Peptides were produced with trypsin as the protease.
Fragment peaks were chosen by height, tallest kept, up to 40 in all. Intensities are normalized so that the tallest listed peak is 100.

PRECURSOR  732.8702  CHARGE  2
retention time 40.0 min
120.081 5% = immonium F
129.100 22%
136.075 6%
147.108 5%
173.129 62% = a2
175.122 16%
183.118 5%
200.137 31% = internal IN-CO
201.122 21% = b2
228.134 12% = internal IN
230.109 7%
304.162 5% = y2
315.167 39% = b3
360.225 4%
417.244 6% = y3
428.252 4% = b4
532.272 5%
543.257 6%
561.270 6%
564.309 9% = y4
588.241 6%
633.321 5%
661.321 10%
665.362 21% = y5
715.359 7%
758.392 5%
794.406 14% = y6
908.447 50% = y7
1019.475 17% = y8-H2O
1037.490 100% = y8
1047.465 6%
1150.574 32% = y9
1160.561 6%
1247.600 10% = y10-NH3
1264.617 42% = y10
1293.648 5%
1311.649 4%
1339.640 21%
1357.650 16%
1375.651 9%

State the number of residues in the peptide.
A total of 12 residues.

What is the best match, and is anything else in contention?
SINIENETFLER [almost certain]

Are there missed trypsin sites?
Missed cleavages: none.

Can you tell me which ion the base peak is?
m/z 1037.490 is due to y8, that is, the last 8 residues (ENETFLER), charge 1+.

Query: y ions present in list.
y2, y3, y4, y5, y6, y7, y8, y9 and y10.

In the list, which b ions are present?
b2, b3 and b4.